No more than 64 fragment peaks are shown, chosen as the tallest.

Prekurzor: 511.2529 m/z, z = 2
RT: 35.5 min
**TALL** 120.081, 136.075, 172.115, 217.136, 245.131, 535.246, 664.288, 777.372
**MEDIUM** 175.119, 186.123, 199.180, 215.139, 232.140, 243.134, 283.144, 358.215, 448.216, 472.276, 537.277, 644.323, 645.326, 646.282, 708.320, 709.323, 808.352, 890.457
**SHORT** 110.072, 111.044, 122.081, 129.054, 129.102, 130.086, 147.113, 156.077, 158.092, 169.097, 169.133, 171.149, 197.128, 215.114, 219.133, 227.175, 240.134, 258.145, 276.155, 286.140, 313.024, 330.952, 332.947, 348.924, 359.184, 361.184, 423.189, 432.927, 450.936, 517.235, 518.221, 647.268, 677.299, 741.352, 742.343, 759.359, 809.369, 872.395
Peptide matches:
1. MLLQ[+0.9840]SSEGR (confidence 99%)
Modified residues: deamidation on Q4
Molecular formula: C41H72N12O16S
Calculated monoisotopic mass: 1020.4910 Da
Precursor error: +0.2 ppm
Cleavages seen: 8 of 8
Protein: U5 small nuclear ribonucleoprotein 200 kDa helicase (SNRNP200, O75643)
Position in protein: 1367-1375
Species: Homo sapiens
Residues whose order the peaks leave open: none
Annotation: 158.092 (y1-NH3+), 175.119 (y1+), 199.180 (int(LL-CO)), 215.114 (y2-NH3+), 215.139 (int(LQ[+0.9840]-CO)), 217.136 (a2+), 227.175 (int(LL)), 232.140 (y2+), 243.134 (int(LQ[+0.9840])), 245.131 (b2+), 358.215 (b3+), 361.184 (y3+), 448.216 (y4+), 517.235 (y5-H2O+), 518.221 (y5-NH3+), 535.246 (y5+), 646.282 (y6-H2O+), 647.268 (y6-NH3+), 664.288 (y6+), 759.359 (y7-H2O+), 777.372 (y7+), 890.457 (y8+)

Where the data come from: The sample under study is from Homo sapiens. Digestion protease: trypsin. The peptide ions were fragmented by HCD.